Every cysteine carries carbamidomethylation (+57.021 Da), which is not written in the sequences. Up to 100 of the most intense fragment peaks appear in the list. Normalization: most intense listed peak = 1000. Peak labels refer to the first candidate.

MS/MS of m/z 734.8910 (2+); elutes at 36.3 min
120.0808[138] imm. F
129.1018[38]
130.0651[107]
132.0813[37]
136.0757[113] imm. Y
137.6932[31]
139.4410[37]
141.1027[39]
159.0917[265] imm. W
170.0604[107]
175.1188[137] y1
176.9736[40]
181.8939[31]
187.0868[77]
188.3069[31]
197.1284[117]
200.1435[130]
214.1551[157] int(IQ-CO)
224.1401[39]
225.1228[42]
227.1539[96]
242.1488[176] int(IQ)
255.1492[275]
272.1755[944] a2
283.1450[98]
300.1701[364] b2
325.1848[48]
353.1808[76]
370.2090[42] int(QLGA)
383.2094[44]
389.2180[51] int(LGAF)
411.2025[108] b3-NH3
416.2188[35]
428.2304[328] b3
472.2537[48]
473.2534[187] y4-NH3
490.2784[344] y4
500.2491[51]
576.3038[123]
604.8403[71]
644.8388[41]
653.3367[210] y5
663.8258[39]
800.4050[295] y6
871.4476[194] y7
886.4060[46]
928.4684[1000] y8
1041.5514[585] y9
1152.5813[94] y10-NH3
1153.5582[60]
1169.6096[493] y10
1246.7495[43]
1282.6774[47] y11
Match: WIQLGAFYPFAR
Certainty: near certain
Also possible: none in contention
PTMs: none | Monoisotopic mass: 1467.7663 Da | Error: +0.8 ppm | Intensity explained: 75%

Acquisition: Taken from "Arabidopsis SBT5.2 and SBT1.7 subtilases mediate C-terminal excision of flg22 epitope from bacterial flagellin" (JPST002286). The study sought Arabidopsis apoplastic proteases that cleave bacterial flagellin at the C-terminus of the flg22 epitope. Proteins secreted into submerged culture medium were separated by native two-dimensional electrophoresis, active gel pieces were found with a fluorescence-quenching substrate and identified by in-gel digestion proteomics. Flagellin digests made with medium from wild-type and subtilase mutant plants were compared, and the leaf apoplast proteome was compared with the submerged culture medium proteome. The sample: organism: Arabidopsis thaliana; strain: Columbia; material: native 2D gel piece of submerged culture medium; genotype: wild type; medium: B5 liquid medium with 1% sucrose; extract: in-gel Lys-C/trypsin digest. Protease: trypsin. Spectra from Q Exactive, fragmentation method HCD.